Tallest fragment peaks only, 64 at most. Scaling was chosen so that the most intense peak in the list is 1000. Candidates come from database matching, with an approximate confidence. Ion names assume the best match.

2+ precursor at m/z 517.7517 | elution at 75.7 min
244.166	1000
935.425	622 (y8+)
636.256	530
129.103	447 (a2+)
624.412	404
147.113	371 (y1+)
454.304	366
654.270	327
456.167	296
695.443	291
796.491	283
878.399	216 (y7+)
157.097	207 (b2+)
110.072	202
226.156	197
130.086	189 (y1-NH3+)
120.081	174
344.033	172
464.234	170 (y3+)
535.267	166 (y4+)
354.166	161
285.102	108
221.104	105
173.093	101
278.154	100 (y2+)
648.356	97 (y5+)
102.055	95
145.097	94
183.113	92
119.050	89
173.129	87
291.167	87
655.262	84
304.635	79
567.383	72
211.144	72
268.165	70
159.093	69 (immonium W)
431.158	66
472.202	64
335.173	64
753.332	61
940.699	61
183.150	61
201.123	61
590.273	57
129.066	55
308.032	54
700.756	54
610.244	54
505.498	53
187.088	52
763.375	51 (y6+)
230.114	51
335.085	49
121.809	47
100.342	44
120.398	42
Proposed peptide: VGDDIAWMK
Confidence in the match: firm, 99%
Modified residues: none; Calculated mass: 1033.4903 Da; Precursor error: -1.4 ppm; Bonds covered: 8 of 8; Source protein: Phosphoenolpyruvate carboxykinase, cytosolic [GTP] (PCK1, P35558); Location: 308-316
Looks chimeric with: M(ox)HGGGPTVTAGLPLPK, 3+, precursor 516.95. Ions: 244.166 y2+; 285.102 b2+; 454.304 y4+; 456.167 b5+; 567.383 y5+; 624.412 y6+; 654.270 b7+; 695.443 y7+; 753.332 b8+; 796.491 y8+

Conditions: Sampled organism(s): Homo sapiens. The sample: method: Q Exactive, LC-MS/MS. Which fragmentation method? HCD.